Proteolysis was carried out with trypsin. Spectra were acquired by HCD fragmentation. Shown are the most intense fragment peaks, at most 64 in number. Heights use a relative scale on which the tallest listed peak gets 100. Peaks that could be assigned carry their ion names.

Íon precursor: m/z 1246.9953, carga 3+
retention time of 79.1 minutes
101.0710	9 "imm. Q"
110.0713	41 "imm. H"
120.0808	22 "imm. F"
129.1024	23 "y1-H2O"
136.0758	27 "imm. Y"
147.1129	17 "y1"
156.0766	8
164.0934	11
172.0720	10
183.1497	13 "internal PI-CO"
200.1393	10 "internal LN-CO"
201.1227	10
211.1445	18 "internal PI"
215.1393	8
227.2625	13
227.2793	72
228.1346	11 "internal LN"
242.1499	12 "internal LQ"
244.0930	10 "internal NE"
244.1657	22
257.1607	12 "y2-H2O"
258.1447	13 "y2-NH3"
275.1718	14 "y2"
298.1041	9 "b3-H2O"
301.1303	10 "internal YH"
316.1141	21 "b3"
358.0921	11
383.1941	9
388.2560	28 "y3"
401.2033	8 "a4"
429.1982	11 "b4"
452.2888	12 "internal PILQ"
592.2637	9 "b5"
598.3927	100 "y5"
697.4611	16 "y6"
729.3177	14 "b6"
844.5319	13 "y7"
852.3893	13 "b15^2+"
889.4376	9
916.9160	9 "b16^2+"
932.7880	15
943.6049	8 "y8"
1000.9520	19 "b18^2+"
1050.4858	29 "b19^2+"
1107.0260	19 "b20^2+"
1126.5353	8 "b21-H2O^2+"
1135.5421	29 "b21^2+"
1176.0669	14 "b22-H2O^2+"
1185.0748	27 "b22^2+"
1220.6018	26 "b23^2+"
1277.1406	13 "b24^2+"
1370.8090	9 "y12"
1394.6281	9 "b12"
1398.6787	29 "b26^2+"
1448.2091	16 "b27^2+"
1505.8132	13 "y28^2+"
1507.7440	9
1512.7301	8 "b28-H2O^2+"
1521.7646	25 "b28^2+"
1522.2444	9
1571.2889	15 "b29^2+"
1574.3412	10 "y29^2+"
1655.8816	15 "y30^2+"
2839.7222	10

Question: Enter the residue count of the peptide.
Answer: 34 residues in total.

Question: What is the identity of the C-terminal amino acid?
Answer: Residue: lysine (K).

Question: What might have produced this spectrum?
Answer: EDAIYHSTYTGRPPDEPAVLGVALNEVFVPILQK
Probability: 90%

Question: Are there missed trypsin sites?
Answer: Zero missed sites.

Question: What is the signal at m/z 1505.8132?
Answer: m/z 1505.8132: y28^2+, the last 28 residues (STYTGRPPDEPAVLGVALNEVFVPILQK), charge 2+.